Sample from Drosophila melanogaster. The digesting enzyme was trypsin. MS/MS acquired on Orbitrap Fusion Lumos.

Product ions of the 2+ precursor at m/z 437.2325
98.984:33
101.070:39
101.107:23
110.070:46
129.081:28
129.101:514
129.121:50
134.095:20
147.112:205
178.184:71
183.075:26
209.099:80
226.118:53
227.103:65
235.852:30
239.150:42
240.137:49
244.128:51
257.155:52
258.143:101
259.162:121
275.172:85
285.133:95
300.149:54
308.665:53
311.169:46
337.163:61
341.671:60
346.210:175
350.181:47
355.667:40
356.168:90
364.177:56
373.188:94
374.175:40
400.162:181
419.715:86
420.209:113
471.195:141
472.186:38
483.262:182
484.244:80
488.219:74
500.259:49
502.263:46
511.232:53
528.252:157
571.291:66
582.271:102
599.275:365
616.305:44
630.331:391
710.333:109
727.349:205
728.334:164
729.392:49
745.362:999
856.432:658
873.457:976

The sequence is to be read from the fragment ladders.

The 2+ precursor at m/z 437.2325 corresponds to a neutral mass of 872.450 Da.

Take water plus a proton (19.018) as the start and read the y series from the C-terminus:
y1 147.112: +128.094 = K
y2 275.172: +128.060 = Q
y3 346.210: +71.038 = A
y4 483.262: +137.052 = H
y5 630.331: +147.069 = F
y6 745.362: +115.031 = D
Going from the last y ion to the whole peptide (MH+): 128.10 = K

Take a proton (1.007) as the start and read the b series from the N-terminus:
b2 244.128: +243.121 = a gap consistent with D + K, or G + W, or R + S
b4 528.252: +284.124 = a gap consistent with F + H
b6 727.349: +199.097 = a gap consistent with A + Q
Remaining mass between the last b ion and MH+ - H2O: 128.10 = K

Calculated mass 872.450 Da; matched peptide KDFHAQK.

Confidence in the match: near certain
Assignments:
Imm-Q: 101.070
a(1): 101.107
Imm-H: 110.070
y(1)-H2O: 129.101
y(1): 147.112
b(2)-H2O: 226.118
b(2)-NH3: 227.103
b(2): 244.128
y(2)-NH3: 258.143
y(2): 275.172
internal FH: 285.133
b(5)²⁺: 300.149
y(3): 346.210
b(6)-NH3²⁺: 355.667
internal FHA: 356.168
b(6)²⁺: 364.177
y(6)²⁺: 373.188
b(3)-NH3: 374.175
internal DFH: 400.162
internal DFHA: 471.195
y(4): 483.262
a(4): 500.259
b(4)-NH3: 511.232
b(4): 528.252
b(5)-NH3: 582.271
y(5): 630.331
b(6): 727.349
y(6)-NH3: 728.334
y(6): 745.362
parent: 873.457